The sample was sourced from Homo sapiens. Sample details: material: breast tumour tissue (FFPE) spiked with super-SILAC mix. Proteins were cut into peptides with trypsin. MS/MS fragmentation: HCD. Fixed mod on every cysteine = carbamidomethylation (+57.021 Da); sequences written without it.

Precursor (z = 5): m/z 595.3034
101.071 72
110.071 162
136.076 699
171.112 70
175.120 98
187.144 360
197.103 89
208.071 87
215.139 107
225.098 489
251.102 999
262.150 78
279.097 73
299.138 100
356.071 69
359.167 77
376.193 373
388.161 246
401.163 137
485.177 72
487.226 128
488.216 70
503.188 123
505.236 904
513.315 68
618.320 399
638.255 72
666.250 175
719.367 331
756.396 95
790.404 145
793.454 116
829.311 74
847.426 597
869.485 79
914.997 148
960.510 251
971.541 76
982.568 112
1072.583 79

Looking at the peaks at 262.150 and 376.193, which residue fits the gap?
Spacing 114.043 -> asparagine (N), residue mass 114.043.

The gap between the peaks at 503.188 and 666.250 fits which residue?
A difference of 163.062 is observed; it matches tyrosine (Y), residue mass 163.063.

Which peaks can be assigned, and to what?
101.07 (imm. Q) | 110.07 (imm. H) | 136.08 (imm. Y) | 171.11 (internal LG) | 175.12 (y1) | 187.14 (internal TI-CO) | 197.10 (internal SH-CO) | 215.14 (internal TI) | 225.10 (internal SH) | 251.10 (a2) | 262.15 (y2) | 279.10 (b2) | 359.17 (y3-NH3) | 376.19 (y3) | 388.16 (internal YSH) | 485.18 (b4-H2O) | 487.23 (y4-H2O) | 503.19 (b4) | 505.24 (y4) | 513.32 (internal LRDK) | 618.32 (y5) | 638.26 (a5) | 666.25 (b5) | 719.37 (y6) | 790.40 (y7) | 793.45 (y14 2+) | 829.31 (b6) | 847.43 (y8) | 915.00 (y16 2+) | 960.51 (y9) | 971.54 (y17 2+) | 1072.58 (y19 2+)

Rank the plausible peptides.
DYSHYYTTIQDLRDKILGATIENSR
Match probability: 99%

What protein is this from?
Keratin, type I cytoskeletal 19 (KRT19, P08727), residues 126 to 150.

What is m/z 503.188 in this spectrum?
At m/z 503.188: b4, corresponding to the first 4 residues (DYSH), charge 1+.